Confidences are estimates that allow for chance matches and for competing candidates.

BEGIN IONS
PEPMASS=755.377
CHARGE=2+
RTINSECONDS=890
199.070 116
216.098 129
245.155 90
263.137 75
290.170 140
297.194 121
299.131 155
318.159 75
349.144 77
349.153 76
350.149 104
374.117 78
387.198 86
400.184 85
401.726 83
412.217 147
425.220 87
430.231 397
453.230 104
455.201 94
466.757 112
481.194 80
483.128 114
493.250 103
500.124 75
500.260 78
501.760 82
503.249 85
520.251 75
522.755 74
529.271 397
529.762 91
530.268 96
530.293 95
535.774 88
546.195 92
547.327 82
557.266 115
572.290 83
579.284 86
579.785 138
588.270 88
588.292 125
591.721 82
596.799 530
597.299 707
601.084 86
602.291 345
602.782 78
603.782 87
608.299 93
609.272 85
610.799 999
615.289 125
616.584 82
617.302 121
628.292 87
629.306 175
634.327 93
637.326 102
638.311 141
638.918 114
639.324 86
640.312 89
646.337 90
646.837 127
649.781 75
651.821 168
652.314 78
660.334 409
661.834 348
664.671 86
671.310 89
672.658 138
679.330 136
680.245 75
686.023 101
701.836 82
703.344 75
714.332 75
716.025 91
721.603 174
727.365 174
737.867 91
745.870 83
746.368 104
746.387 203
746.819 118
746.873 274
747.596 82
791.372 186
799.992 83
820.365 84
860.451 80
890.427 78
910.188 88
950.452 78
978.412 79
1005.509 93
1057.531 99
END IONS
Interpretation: NTTIEKGQQGYVAT (0.50); else anything else (0.50)
Precursor neutral mass: 1508.739 Da
Annotated peaks: b11^2 = 610.799; b12^2 = 660.334; b4 = 430.231; b10^2 = 529.271; b11-NH3^2 = 602.291; parent-NH3^2 = 746.873; b7-NH3 = 727.365; b12-NH3^2 = 651.821; b3-H2O = 299.131; b4-H2O = 412.217; y6 = 638.311; y3 = 290.170; b2 = 216.098; b2-NH3 = 199.070; y4 = 453.230; parent-H2O^2 = 746.368; b10 = 1057.531; y12-NH3^2 = 639.324; int QGY = 349.153

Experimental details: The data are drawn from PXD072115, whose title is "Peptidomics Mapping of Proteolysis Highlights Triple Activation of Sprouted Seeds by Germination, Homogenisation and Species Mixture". The study examines how germination, homogenisation of sprouts and co-incubation of homogenates from different species enhance proteolysis of seed proteins. Peptides released from chickpea, lentil, mung bean and broccoli were profiled in soaked seeds, sprouted seeds, and homogenised sprouts incubated alone or mixed with other species. These spectra were measured on timsTOF Pro.